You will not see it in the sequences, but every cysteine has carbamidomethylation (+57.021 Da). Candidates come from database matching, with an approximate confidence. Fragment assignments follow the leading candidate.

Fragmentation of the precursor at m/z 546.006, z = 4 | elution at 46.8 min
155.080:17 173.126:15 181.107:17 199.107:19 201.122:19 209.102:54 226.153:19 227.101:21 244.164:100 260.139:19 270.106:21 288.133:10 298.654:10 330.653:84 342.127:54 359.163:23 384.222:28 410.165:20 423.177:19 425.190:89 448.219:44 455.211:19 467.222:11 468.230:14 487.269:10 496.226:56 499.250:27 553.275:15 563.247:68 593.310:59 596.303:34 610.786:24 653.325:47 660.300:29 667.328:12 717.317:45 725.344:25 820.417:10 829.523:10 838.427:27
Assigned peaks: 244.164 (y2) | 448.219 (y4) | 563.247 (y5) | 660.300 (y6) | 330.653 (y6^2) | 717.317 (y7) | 359.163 (y7^2) | 288.133 (b2) | 425.190 (b3) | 496.226 (b4) | 553.275 (b10^2) | 610.786 (b11^2) | 667.328 (b12^2) | 226.153 (y2-H2O) | 384.222 (y4-CH4SO) | 499.250 (y5-CH4SO) | 596.303 (y6-CH4SO) | 298.654 (y6-CH4SO^2) | 653.325 (y7-CH4SO) | 260.139 (a2) | 468.230 (a4) | 155.080 (internal PG) | 181.107 (internal HA-CO) | 199.107 (internal PE-CO) | 209.102 (internal HA) | 227.101 (internal PE) | 270.106 (internal GPD) | 342.127 (internal PED) | 455.211 (internal PEDL)
Leading candidate: TWHAPGTKPEDLMGPDGM(+15.99)PK (prob. 99%)
Chemical formula: C95H145N25O30S2; Monoisotopic mass: 2180.0031 Da

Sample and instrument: The sample was taken from Nitrospira moscoviensis. Conditions of this sample: run type: fraction series; strain: M-1; genome: NZ_CP011801.1; material: cells; medium: NOB mineral salts medium with nitrite; setting: membrane bioreactor, steady state; extract: soluble protein fraction, high pH reversed-phase fractionated; fraction: high pH fraction 5. Proteolytic enzyme: trypsin. Analysis was carried out on Q Exactive.